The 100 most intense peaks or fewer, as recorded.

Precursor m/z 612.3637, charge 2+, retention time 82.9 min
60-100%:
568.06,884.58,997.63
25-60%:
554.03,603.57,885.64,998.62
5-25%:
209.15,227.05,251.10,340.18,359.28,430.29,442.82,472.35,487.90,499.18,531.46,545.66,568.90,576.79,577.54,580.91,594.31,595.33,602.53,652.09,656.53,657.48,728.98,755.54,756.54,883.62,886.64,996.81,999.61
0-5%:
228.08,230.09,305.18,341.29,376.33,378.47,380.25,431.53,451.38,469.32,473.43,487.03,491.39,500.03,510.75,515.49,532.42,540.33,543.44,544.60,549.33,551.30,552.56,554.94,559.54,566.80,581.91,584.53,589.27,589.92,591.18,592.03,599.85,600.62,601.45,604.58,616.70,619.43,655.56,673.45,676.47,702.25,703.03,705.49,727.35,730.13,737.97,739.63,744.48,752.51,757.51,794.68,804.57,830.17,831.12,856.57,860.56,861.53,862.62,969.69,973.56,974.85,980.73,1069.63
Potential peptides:
- (tmt)-LEALVELHA (99%)
Elemental formula: C53[13C]4H95N12[15N]O16 | Precursor error: +0.3 ppm | Share of listed intensity explained: 59% | Backbone bonds with an ion: 7 of 8 | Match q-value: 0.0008 | Cleavage: one end was not made by the enzyme | Order not shown by the fragments: L1-E2
Fragment assignments: 227.05 y2, 340.18 y3, 469.32 y4, 752.51 y7, 472.35 b2, 543.44 b3, 656.53 b4, 755.54 b5, 884.58 b6, 997.63 b7, 568.06 b8^2, 209.15 y2-H2O, 856.57 a6, 603.57 p-H2O^2, 473.43 b2 13C, 657.48 b4 13C, 756.54 b5 13C, 885.64 b6 13C, 998.62 b7 13C

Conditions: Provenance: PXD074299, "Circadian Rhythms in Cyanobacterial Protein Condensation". Organism: Synechococcus elongatus PCC 7942 = FACHB-805. Pellet and supernatant proteins chloroform-methanol extracted, trypsin digested, TMT labelled and fractionated; nano C18 Reprosil column, 180 min ACN gradient, Orbitrap Fusion Lumos DDA top20 HCD. Conditions of this sample: strain: PCC 7942; time: dawn; extract: soluble supernatant fraction. The protease here was trypsin. The measurements used Orbitrap Fusion Lumos as the mass spectrometer and CID for fragmentation. Expect fragment mass errors of up to 0.5 m/z.